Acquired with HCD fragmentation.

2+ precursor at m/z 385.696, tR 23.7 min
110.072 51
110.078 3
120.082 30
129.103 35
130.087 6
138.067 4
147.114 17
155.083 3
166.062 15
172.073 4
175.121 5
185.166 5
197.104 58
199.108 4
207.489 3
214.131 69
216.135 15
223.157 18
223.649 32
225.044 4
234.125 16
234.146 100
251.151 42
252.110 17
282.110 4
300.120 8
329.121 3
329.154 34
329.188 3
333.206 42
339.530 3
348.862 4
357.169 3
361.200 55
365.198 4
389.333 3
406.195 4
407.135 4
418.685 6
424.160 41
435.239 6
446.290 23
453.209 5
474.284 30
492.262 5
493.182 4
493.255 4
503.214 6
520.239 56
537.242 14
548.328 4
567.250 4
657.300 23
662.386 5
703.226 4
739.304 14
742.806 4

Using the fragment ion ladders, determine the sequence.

The precursor is at m/z 385.696, its charge is 2+, and its neutral mass is 769.377 Da.

y fragments, read from the C-terminus, starting with one water and one proton (19.018):
y1 147.114: +128.096 = K
y2 234.146: +87.032 = S
y4 406.195: +172.049 = a gap, perhaps D + G
y5 520.239: +114.044 = N
y6 657.300: +137.061 = H
Taking the last y ion from MH+ leaves 113.08 = L/I

The b ladder begins at 1.007 (a proton) and is read from the N-terminus:
b2 251.151: +250.144 = a gap, perhaps H + L/I
b3 365.198: +114.047 = N
b5 537.242: +172.044 = a gap, perhaps D + G
From the last b ion to the whole peptide (MH+, less water): 215.13 = a gap, perhaps K + S

The steps fix LHN<gap 172.044>SK, where a mass stands for residues that they leave open. L is written for L/I.

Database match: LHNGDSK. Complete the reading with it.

GD weighs 172.048, for the gap of 172.044.
Peptide mass: 769.372 Da (calculated).

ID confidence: almost certain, 98%
Ion assignments:
- imm. H, 110.072
- y1-18, 129.103
- y1-17, 130.087
- y1, 147.114
- int. NG, 172.073
- y2-18, 216.135
- a2, 223.157
- y2, 234.146
- b2, 251.151
- y5-17^2+, 252.110
- y6^2+, 329.154
- b3, 365.198
- y4, 406.195
- int. HNGD, 424.160
- y5-17, 503.214
- y5, 520.239
- b5, 537.242
- y6, 657.300